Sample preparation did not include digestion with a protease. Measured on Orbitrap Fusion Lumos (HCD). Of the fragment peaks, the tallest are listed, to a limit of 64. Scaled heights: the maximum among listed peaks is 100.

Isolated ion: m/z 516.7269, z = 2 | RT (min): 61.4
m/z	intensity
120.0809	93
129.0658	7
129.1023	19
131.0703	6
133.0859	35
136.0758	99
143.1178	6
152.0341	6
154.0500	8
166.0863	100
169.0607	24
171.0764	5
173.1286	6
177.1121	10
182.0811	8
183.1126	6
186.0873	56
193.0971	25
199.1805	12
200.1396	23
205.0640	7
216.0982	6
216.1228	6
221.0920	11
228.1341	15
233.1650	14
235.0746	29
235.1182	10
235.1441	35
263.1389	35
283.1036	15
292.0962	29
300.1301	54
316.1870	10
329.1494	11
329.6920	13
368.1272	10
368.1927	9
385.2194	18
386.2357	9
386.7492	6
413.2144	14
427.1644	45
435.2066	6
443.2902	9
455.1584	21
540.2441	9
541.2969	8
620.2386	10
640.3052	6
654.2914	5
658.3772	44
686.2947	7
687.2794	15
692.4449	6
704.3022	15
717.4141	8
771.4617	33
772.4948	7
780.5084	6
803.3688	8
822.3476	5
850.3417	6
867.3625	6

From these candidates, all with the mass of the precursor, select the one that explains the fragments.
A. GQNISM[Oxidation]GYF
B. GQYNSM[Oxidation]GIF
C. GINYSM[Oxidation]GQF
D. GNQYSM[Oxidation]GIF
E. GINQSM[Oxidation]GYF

Option A. How many b and y ions does each candidate match? 8 for A, 3 for B, 2 for C, 3 for D and 6 for E.

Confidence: high
Assigned peaks: imm(F) 120.0809, imm(Y) 136.0758, y1 166.0863, b2-NH3 169.0607, b2 186.0873, internal GY-CO 193.0971, internal NI-CO 200.1396, internal M[Oxidation]G 205.0640, internal GY 221.0920, internal NI 228.1341, internal SM[Oxidation] 235.0746, b3-NH3 283.1036, internal SM[Oxidation]G 292.0962, b3 300.1301, y2 329.1494, internal M[Oxidation]GY 368.1272, a4 385.2194, b4 413.2144, internal SM[Oxidation]GY 455.1584, y5 620.2386, b7-CH4SO 640.3052, b7-H2O 686.2947, b7-NH3 687.2794, b7 704.3022, b8-CH4SO 803.3688, b8-NH3 850.3417, b8 867.3625